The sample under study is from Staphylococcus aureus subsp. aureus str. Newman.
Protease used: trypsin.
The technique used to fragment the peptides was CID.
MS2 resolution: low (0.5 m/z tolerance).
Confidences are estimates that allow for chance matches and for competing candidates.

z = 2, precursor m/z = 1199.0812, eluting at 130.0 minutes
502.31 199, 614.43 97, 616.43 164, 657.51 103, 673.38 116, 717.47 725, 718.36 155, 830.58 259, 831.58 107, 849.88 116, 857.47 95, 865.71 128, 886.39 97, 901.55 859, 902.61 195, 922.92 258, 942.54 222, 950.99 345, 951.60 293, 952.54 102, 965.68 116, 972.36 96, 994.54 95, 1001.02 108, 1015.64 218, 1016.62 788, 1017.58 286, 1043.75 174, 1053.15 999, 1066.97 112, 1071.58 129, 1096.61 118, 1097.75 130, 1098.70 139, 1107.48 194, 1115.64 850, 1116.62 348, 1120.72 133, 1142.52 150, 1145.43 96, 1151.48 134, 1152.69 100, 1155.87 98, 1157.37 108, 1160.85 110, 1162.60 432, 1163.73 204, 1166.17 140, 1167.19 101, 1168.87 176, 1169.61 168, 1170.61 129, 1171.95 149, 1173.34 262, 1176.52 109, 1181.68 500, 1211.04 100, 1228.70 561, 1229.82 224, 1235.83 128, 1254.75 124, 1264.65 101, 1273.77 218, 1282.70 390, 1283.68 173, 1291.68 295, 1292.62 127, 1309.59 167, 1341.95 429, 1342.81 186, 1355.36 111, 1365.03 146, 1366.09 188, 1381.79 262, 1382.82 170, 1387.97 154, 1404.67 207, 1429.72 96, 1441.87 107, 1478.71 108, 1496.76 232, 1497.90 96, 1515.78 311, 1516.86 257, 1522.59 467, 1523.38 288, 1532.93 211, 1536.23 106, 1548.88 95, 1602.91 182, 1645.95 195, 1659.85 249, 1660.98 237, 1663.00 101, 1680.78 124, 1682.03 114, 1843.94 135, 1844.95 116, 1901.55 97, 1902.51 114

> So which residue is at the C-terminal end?
That is arginine (R).

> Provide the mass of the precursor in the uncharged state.
Subtract 1.00728 from the m/z and multiply the result by 2: 2396.148 Da.

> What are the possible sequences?
  YEGFGPNGSM[+15.9949]LIVDALTNNVNR	0.99

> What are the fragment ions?
502.31 y4, 616.43 y5, 717.47 y6, 718.36 y6 iso1, 830.58 y7, 831.58 y7 iso1, 901.55 y8, 902.61 y8 iso1, 950.99 y18^2, 1016.62 y9, 1017.58 y9 iso1, 1053.15 y20^2, 1098.70 y10-17, 1115.64 y10, 1116.62 y10 iso1, 1151.48 b11-18, 1169.61 b11, 1170.61 b11 iso1, 1228.70 y11, 1229.82 y11 iso1, 1264.65 b12-18, 1282.70 b12, 1283.68 b12 iso1, 1341.95 y12, 1342.81 y12 iso1, 1381.79 b13, 1382.82 b13 iso1, 1478.71 b14-18, 1496.76 b14, 1497.90 b14 iso1, 1843.94 y17, 1844.95 y17 iso1

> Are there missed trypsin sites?
None.

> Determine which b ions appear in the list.
b11, b12, b13 and b14.

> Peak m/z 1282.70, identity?
That's b12 at m/z 1282.70, in other words the first 12 residues (YEGFGPNGSMLI), charge 1+.